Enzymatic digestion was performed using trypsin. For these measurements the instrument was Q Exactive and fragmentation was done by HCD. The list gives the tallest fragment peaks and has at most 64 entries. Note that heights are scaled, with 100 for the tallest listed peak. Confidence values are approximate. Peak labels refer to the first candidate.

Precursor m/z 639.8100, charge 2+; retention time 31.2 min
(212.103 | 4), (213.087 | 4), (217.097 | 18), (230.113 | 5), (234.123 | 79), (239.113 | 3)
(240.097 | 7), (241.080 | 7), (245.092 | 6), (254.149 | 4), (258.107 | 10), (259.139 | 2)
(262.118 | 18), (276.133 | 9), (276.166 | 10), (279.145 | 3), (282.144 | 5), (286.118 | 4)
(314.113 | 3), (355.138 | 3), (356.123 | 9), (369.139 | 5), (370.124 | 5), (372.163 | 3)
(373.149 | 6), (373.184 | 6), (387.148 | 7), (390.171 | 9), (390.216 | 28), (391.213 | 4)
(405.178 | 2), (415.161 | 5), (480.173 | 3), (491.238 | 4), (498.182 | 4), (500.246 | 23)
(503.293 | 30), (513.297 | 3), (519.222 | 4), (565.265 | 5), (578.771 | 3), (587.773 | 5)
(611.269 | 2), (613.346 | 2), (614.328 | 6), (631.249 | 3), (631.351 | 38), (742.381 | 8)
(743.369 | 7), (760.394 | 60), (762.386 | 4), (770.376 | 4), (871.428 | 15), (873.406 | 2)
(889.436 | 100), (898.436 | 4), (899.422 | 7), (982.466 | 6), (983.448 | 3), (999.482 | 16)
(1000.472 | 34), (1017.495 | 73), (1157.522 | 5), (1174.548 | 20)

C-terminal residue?
R, arginine.

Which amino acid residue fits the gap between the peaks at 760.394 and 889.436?
The gap amounts to 129.042; the matching residue is glutamate (E) at residue mass 129.043.

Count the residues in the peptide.
Its length is 10 residues.

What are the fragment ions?
276.166 → y2
503.293 → y4
631.351 → y5
760.394 → y6
889.436 → y7
1017.495 → y8
262.118 → b2
519.222 → b4
259.139 → y2-NH3
373.184 → y3-NH3
613.346 → y5-H2O
614.328 → y5-NH3
742.381 → y6-H2O
743.369 → y6-NH3
871.428 → y7-H2O
999.482 → y8-H2O
1000.472 → y8-NH3
500.246 → y8-H2O²⁺
245.092 → b2-NH3
372.163 → b3-H2O
373.149 → b3-NH3
234.123 → a2
230.113 → internal QE-CO
240.097 → internal QE-H2O
258.107 → internal QE
276.133 → internal FQ
369.139 → internal QEE-H2O
387.148 → internal QEE
405.178 → internal FQE

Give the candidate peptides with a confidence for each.
1. NFQEEQINTR	very high